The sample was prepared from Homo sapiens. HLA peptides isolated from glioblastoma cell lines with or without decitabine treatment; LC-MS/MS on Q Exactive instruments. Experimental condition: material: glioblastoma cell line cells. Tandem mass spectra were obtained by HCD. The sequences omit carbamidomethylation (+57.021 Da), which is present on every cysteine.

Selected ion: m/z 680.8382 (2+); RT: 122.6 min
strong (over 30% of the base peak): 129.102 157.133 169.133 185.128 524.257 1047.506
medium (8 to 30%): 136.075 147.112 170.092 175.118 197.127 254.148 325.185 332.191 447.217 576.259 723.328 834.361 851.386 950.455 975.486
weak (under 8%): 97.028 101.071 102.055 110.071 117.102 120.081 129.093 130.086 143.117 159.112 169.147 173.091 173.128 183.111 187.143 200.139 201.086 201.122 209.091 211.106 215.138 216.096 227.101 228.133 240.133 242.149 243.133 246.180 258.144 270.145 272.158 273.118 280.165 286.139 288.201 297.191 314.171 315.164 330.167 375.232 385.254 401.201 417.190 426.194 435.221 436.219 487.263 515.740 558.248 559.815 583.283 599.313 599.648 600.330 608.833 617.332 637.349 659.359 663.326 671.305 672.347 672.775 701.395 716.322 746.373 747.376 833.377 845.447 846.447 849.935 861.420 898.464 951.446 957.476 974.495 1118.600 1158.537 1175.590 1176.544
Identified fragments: 147.112 = y1 +K | 332.191 = y3 +GQ | 447.217 = y4 +D | 576.259 = y5 +E | 723.328 = y6 +F | 851.386 = y7 +Q | 426.194 = y7^2 | 950.455 = y8 +V | 1047.506 = y9 +P | 524.257 = y9^2 | 1176.544 = y10 +E | 185.128 = b2 +AL | 314.171 = b3 +E | 129.102 = y1-H2O | 130.086 = y1-NH3 | 258.144 = y2-NH3 | 315.164 = y3-NH3 | 558.248 = y5-H2O | 833.377 = y7-H2O | 834.361 = y7-NH3 | 417.190 = y7-H2O^2 | 515.740 = y9-NH3^2 | 1158.537 = y10-H2O | 157.133 = a2 | 169.133 = internal PV-CO | 197.127 = internal PV | 200.139 = internal VQ-CO | 209.091 = internal EP-H2O | 215.138 = internal LE-CO | 227.101 = internal EP | 228.133 = internal VQ | 243.133 = internal LE | 325.185 = internal PVQ | 716.322 = internal PVQFED | 101.071 = imm Q | 102.055 = imm E | 120.081 = imm F
Peptide call: ALEPVQFEDGQK, 99%
Molecular formula: C60H93N15O21; Calculated mass: 1359.6670 Da; Precursor error: -3.8 ppm; Share of listed intensity explained: 69%; Precursor neutral mass: 1359.662 Da